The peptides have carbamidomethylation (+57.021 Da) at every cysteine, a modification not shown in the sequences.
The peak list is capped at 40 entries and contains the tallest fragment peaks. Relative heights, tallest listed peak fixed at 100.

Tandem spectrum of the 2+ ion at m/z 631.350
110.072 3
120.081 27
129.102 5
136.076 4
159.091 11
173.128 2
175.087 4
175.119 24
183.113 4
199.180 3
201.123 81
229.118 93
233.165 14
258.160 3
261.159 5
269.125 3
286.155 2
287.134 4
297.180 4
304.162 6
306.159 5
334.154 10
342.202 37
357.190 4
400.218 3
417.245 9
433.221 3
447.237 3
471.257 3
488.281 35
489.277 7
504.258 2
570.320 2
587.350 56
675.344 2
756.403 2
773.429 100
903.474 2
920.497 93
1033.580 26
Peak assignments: 120.081 -> immonium F, 159.091 -> immonium W, 175.119 -> y1, 201.123 -> a2, 229.118 -> b2, 233.165 -> internal LF-CO, 258.160 -> internal WV-CO, 261.159 -> internal LF, 286.155 -> internal WV, 287.134 -> y2-NH3, 304.162 -> y2, 306.159 -> internal FW-CO, 334.154 -> internal FW, 342.202 -> b3, 357.190 -> internal WVA, 400.218 -> y3-NH3, 417.245 -> y3, 433.221 -> internal FWV, 447.237 -> internal LFW, 471.257 -> b4-H2O, 488.281 -> y4, 504.258 -> internal FWVA, 570.320 -> y5-NH3, 587.350 -> y5, 675.344 -> b5, 756.403 -> b6-H2O, 773.429 -> y6, 903.474 -> y7-NH3, 920.497 -> y7, 1033.580 -> y8
Proposed sequence: DLLFWVALER, 99%
Elemental formula: C61H92N14O15
Theoretical neutral mass: 1260.6867 Da
Backbone bonds with an ion: 8 of 9
Protein: C-type lectin domain family 14 member A (Clec14a, Q8VCP9)
Protein positions: 89-98
Taxon: Mus musculus
Precursor neutral mass: 1260.685 Da

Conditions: Taxonomy: Mus musculus. Experimental condition: genotype: wild type; material: lung; extract: integral membrane fraction (carbonate-extracted); time: adult. Proteolytic enzyme: trypsin.